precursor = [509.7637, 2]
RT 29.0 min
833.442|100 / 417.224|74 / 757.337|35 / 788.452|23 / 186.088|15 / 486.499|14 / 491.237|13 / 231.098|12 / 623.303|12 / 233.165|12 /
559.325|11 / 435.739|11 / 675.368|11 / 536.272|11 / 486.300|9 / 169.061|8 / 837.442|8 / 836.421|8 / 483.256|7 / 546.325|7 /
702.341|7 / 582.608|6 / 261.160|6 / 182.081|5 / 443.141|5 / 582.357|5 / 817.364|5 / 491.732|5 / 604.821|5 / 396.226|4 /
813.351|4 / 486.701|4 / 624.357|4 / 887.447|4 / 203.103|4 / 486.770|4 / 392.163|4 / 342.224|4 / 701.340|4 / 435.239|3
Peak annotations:
* 182.08 = y1
* 536.27 = y4
* 623.30 = y5
* 833.44 = y7
* 417.22 = y7++
* 186.09 = b2
* 396.23 = b4
* 483.26 = b5
* 837.44 = b8
* 169.06 = b2-NH3
Possible identities:
1. GQPLSPEKY (99%)
Molecular formula: C46H71N11O15 | Mass error: -0.3 ppm | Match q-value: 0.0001 | Protein match: Immunoglobulin heavy constant mu (IGHM, P01871) | Order not shown by the fragments: G1-Q2, P3-L4, P6-K8
Further peaks fit a co-eluting peptide: TEIEGTQKL/2 at m/z 509.77, with b2 231.10, y5 546.33, y6 675.37, y7 788.45, b8 887.45

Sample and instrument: Source species: Homo sapiens. Immunopeptidome study searching for HLA class I ligands derived from upstream open reading frames (uORFs) in malignant and benign tissues to find tumor-associated antigens. This deposit holds only benign CD34-enriched hematopoietic progenitor cells from five donors, each measured in 3 to 5 technical replicate injections. Experimental condition: material: CD34-enriched hematopoietic progenitor cells from mobilized blood; clinical group: benign (no hematological malignancy); extract: HLA class I peptides (W6/32 immunoaffinity); method: nano-LC-MS/MS, Orbitrap Fusion Lumos, CID, positive. Prep note: protease digestion skipped. Peptide fragmentation: CID.